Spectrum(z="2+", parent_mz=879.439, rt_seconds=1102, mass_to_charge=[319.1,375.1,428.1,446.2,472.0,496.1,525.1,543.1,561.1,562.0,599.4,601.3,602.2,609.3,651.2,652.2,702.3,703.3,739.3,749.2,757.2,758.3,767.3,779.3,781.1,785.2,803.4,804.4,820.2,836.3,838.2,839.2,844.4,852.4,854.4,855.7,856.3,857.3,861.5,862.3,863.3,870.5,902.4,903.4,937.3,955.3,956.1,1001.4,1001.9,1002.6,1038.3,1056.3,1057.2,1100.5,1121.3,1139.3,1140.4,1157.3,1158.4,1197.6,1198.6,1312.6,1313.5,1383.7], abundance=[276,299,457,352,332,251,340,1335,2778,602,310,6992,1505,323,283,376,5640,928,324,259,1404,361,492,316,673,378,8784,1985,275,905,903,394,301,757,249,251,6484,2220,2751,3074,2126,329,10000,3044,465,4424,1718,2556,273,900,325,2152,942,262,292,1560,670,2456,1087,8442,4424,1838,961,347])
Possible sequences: {"TSDAADPVVVTTPNASGR": "99%"}
Calculated mass: 1756.8592 Da; Backbone bonds with an ion: 10 of 17; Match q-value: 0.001; From protein: Phosphomannomutase (pmu2, Q9HR19); Organism: Halobacterium salinarum; Precursor neutral mass: 1756.863 Da; Residues whose order the peaks leave open: T1-A4, P13-A15, S16-R18
Identified fragments:
* 319.1 = y3
* 375.1 = b4
* 428.1 = b5-18
* 446.2 = b5
* 543.1 = b6-18
* 561.1 = b6
* 562.0 = b6 iso1
* 599.4 = y12^2+
* 601.3 = y6
* 602.2 = y6 iso1
* 702.3 = y7
* 703.3 = y7 iso1
* 739.3 = b8-18
* 757.2 = b8
* 758.3 = b8 iso1
* 803.4 = y8
* 804.4 = y8 iso1
* 856.3 = b9
* 857.3 = b9 iso1
* 902.4 = y9
* 903.4 = y9 iso1
* 937.3 = b10-18
* 955.3 = b10
* 956.1 = b10 iso1
* 1001.4 = y10
* 1100.5 = y11
* 1197.6 = y12
* 1198.6 = y12 iso1
* 1312.6 = y13
* 1313.5 = y13 iso1
* 1383.7 = y14

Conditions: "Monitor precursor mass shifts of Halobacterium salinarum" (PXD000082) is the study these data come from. The study covers Halobacterium salinarum and Homo sapiens. Experimental condition: strain: NRC-1; material: gas vesicle-depleted cell lysate; medium: complex Halobacterium medium with trace metals (CM+). Proteolysis was carried out with trypsin. Spectra were acquired by CID fragmentation; the instrument was LTQ Orbitrap. MS2 resolution: low (0.5 m/z tolerance).